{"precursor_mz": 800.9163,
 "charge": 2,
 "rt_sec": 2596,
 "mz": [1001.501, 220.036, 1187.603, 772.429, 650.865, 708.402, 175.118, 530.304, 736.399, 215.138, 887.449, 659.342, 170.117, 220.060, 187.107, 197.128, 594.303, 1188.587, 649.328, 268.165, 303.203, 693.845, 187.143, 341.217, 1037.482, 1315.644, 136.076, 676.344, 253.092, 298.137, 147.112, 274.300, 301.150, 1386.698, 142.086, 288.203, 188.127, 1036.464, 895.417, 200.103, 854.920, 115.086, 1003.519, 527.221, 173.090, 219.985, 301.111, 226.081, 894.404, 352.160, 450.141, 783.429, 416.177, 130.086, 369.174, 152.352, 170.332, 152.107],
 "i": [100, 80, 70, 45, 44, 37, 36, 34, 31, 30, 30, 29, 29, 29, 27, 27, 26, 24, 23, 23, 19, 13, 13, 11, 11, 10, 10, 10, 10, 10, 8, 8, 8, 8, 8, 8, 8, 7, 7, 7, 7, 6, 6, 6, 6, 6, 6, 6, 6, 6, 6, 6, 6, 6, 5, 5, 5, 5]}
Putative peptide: LTAQK[Carboxymethyl]NDLENQLR
Certainty: 75%
Next best: anything else [25%]
Ion assignments:
TA internal: 173.090
y1: 175.118
a2: 187.143
b2-H2O: 197.128
AQ internal: 200.103
b2: 215.138
b3-H2O: 268.165
y2: 288.203
K[Carboxymethyl]N internal: 301.150
K[Carboxymethyl]ND internal: 416.177
y4: 530.304
y9 2+: 594.303
y10-H2O 2+: 649.328
y5: 659.342
y11 2+: 693.845
y6: 772.429
y7: 887.449
y8: 1001.501
y9: 1187.603
y10: 1315.644
y11: 1386.698

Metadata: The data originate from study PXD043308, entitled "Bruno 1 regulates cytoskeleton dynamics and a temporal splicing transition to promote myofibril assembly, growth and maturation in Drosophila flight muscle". Organism of origin: Drosophila melanogaster. Recorded for this sample: material: flight muscle. Peptides were produced with trypsin as the protease. Instrument = Q Exactive HF; fragmentation = HCD.